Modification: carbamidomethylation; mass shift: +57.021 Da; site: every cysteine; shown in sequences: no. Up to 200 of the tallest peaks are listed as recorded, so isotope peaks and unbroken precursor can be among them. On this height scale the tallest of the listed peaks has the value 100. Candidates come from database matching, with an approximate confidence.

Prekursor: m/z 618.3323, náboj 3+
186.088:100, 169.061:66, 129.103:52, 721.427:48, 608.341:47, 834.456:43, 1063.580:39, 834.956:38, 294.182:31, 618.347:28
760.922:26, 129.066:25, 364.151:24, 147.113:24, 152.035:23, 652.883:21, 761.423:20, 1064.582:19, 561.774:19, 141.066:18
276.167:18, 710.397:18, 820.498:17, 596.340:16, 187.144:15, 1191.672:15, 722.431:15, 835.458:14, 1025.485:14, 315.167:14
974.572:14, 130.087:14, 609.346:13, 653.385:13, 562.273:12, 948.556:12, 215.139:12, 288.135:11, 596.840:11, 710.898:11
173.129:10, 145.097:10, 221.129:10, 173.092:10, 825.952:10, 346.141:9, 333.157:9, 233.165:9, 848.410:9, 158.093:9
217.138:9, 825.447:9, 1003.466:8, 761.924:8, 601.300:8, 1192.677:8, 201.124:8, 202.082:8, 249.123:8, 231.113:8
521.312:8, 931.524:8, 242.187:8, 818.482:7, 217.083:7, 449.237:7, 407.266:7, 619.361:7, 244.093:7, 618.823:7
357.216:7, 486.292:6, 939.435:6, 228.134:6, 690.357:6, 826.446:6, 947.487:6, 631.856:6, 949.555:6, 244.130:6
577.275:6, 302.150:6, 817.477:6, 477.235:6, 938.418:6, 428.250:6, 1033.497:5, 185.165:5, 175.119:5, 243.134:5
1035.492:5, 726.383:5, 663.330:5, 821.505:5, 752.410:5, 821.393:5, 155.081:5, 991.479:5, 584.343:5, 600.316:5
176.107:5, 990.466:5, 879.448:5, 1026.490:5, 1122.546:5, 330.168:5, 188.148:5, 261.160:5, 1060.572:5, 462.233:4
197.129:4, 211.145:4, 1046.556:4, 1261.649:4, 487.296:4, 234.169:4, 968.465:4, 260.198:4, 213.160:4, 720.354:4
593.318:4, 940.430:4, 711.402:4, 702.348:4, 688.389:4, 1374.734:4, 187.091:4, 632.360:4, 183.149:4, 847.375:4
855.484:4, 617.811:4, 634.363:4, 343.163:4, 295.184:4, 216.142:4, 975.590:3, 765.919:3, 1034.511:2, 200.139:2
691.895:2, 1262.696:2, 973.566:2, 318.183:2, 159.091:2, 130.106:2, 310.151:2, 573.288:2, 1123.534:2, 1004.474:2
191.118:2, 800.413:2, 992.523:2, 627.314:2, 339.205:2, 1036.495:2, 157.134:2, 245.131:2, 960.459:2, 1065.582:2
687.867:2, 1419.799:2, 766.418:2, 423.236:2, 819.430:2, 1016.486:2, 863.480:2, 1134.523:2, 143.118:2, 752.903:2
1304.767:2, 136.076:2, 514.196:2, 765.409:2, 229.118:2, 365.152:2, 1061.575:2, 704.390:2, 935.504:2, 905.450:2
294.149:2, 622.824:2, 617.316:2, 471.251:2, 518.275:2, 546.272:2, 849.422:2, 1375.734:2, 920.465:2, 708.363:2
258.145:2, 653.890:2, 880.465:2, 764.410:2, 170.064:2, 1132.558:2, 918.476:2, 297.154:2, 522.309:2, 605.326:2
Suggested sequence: GQFTDLKDQVISNLFK
Confidence in the match: firm
PTMs: none | Theoretical neutral mass: 1851.9731 Da | Error: +1.1 ppm | Bonds covered: 14 of 15 | Source protein: Glutathionylspermidine synthase pre-ATP-grasp-like domain-containing protein (GPY51_09720, A0A6L9JIZ0) | Protein positions: 217-232 | Organism: Photorhabdus laumondii | Precursor neutral mass: 1851.975 Da | Order not fixed by the main ion series: G1-Q2
Peak labels:
- y1, 147.11
- y2, 294.18
- y3, 407.27
- y4, 521.31
- y4^2+, 261.16
- y5, 608.34
- y6, 721.43
- y7, 820.50
- y8, 948.56
- y9, 1063.58
- y10, 1191.67
- y10^2+, 596.34
- y11, 1304.77
- y11^2+, 652.88
- y12, 1419.80
- y12^2+, 710.40
- y13^2+, 760.92
- y14^2+, 834.46
- b2, 186.09
- b3, 333.16
- b9, 1033.50
- b10, 1132.56
- y1-18, 129.10
- y1-17, 130.09
- y2-18, 276.17
- y8-17, 931.52
- y9-17, 1046.56
- y13-17^2+, 752.41
- y14-18^2+, 825.45
- b2-17, 169.06
- a2, 158.09
- int IS-28, 173.13
- int VI-28, 185.17
- int QV-28, 200.14
- int IS, 201.12
- int SN, 202.08
- int VI, 213.16
- int TD, 217.08
- int FT-28, 221.13
- int QV, 228.13
- int DL, 229.12
- int FT-18, 231.11
- int LK, 242.19
- int DQ, 244.09
- int KD, 244.13
- int FT, 249.12
- int ISN-18, 297.15
- int ISN, 315.17
- int TDL, 330.17
- int DQV, 343.16
- int FTD-18, 346.14
- int DLK, 357.22
- int FTD, 364.15
- int QVIS, 428.25
- int SNLF, 462.23
- int KDQV, 471.25
- int FTDL, 477.24
- y1-18 M+1, 130.11
- b2-17 M+1, 170.06
- b2 M+1, 187.09
- int KD M+1, 245.13
- y2 M+1, 295.18
- int FTD M+1, 365.15
- y4 M+1, 522.31
- y10^2+ M+1, 596.84
- y5 M+1, 609.35
- y11^2+ M+1, 653.39
- y11^2+ M+2, 653.89
- y12^2+ M+1, 710.90
- y12^2+ M+2, 711.40
- y6 M+1, 722.43
- y13-17^2+ M+1, 752.90
- y13^2+ M+1, 761.42
- y13^2+ M+2, 761.92
- y7 M+1, 821.51
- y14-18^2+ M+1, 825.95
- y14-18^2+ M+2, 826.45
- y14^2+ M+1, 834.96
- y14^2+ M+2, 835.46
- y8 M+1, 949.56
- b9 M+1, 1034.51
- y9 M+1, 1064.58
- y9 M+2, 1065.58
- y10 M+1, 1192.68

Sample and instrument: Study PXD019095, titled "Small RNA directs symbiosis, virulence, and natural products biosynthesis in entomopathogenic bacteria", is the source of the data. The sample material stems from Photorhabdus laumondii. Enzyme: trypsin. Instrument | Q Exactive.